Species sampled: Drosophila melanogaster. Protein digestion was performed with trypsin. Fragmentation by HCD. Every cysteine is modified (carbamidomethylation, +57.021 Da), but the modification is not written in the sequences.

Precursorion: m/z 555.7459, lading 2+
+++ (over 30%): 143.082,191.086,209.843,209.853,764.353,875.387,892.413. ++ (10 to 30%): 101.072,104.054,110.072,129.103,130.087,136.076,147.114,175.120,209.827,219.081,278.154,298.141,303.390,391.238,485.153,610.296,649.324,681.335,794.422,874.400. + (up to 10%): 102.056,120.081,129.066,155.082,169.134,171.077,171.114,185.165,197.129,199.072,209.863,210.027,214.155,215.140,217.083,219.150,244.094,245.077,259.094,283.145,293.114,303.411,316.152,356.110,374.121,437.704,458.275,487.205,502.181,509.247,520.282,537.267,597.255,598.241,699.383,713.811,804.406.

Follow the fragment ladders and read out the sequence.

Given a precursor m/z of 555.7459 and a charge of 2+, the neutral mass equals 1109.477 Da.

y ions read from the C-terminal end; the starting point is water plus a proton (19.018):
y1 147.114: +128.096 = K
y2 278.154: +131.040 = M
y3 391.238: +113.084 = L/I
y4 520.282: +129.044 = E
y5 649.324: +129.042 = E
y6 764.353: +115.029 = D
y7 892.413: +128.060 = Q
Interval from the last y ion to the full peptide (MH+): 218.07 = tentatively A + M(+15.99), or M + S, order unknown

Reading, N- to C-terminus: {218.07}QDEELMK (unresolved stretches are given as masses). Each L may be isoleucine.

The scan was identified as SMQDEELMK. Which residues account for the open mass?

SM weighs 218.073, for the gap of 218.07.
The whole peptide comes to 1109.473 Da, against 1109.477 measured.

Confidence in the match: firm, 99%
Peak assignments: {"101.072": "imm. Q", "102.056": "imm. E", "104.054": "imm. M", "129.103": "y1-H2O", "130.087": "y1-NH3", "147.114": "y1", "191.086": "a2", "219.081": "b2", "278.154": "y2", "356.110": "DEE-H2O internal", "374.121": "DEE internal", "391.238": "y3", "437.704": "y7-H2O^2+", "487.205": "DEEL internal", "502.181": "QDEE internal", "520.282": "y4", "649.324": "y5", "764.353": "y6", "874.400": "y7-H2O", "875.387": "y7-NH3", "892.413": "y7"}